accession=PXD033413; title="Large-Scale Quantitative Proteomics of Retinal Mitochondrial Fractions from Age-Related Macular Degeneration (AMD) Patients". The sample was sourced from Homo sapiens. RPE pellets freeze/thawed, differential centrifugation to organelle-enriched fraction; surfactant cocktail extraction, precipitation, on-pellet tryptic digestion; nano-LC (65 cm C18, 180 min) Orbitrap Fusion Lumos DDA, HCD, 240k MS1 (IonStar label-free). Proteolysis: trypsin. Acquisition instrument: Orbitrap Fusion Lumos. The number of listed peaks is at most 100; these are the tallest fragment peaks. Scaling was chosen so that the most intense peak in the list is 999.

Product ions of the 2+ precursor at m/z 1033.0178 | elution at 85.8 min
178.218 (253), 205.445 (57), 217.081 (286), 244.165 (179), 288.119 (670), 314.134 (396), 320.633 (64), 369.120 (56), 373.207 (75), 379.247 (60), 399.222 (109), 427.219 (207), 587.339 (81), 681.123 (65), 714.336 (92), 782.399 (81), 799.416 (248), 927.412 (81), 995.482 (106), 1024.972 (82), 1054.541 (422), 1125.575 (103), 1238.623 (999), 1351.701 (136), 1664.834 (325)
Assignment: SEALPTDLP[+15.9949]APSAPDLTEPK
Probability correct: 90%
Mods: oxidation on P9; Molecular formula: C90H145N21O34; Theoretical neutral mass: 2064.0263 Da; Precursor mass error: -2.5 ppm; Protein match: Glucosidase 2 subunit beta (PRKCSH, P14314); Organism: Homo sapiens; Precursor neutral mass: 2064.021 Da; Residues whose order the peaks leave open: S1-E2, P5-D7, P11-A13, P14-D15, L16-T17, P19-K20
Fragment annotation:
217.081 → b2
244.165 → y2
288.119 → b3
314.134 → internal PTD
373.207 → y3
427.219 → internal LPTD
587.339 → y5
714.336 → b7
799.416 → y7
1054.541 → y10
1125.575 → y11
1238.623 → y12
1351.701 → y13
1664.834 → y16